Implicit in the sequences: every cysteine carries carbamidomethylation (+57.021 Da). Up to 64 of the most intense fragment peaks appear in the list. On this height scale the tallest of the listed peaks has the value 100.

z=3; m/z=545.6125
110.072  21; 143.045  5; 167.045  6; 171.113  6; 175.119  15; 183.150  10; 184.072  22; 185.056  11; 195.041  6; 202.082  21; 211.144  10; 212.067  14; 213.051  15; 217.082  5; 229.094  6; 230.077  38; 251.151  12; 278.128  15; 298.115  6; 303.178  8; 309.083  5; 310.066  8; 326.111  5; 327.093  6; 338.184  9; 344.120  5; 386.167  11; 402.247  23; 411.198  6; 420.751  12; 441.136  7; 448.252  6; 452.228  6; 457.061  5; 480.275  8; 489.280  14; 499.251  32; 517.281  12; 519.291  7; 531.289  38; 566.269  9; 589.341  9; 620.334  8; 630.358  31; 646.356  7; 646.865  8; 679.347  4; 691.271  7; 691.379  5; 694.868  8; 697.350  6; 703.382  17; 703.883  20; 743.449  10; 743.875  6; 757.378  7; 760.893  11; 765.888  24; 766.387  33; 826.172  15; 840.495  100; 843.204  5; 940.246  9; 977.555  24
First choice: NDNNSIHPLVEVQR (99%)
Modifications: none | Formula: C68H111N23O24 | Theoretical neutral mass: 1633.8172 Da | Intensity explained: 62% | Stretches of unproven order: S5-I6, P8-L9
Ion assignments: 110.07 immonium H, 175.12 y1, 183.15 int(PL-CO), 202.08 a2, 211.14 int(PL), 212.07 b2-H2O, 213.05 b2-NH3, 229.09 int(NN), 230.08 b2, 251.15 int(IH), 303.18 y2, 326.11 b3-H2O, 327.09 b3-NH3, 338.18 int(SIH), 344.12 b3, 402.25 y3, 420.75 y7^2, 441.14 b4-NH3, 452.23 int(NSIH), 480.28 y8-H2O^2, 489.28 y8^2, 531.29 y4, 589.34 y10^2, 630.36 y5, 646.36 y11^2, 694.87 y12-NH3^2, 703.38 y12^2, 703.88 y12^2 iso1, 760.89 y13^2, 840.50 y7, 977.56 y8

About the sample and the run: Organism: Homo sapiens. Fragmentation used: HCD.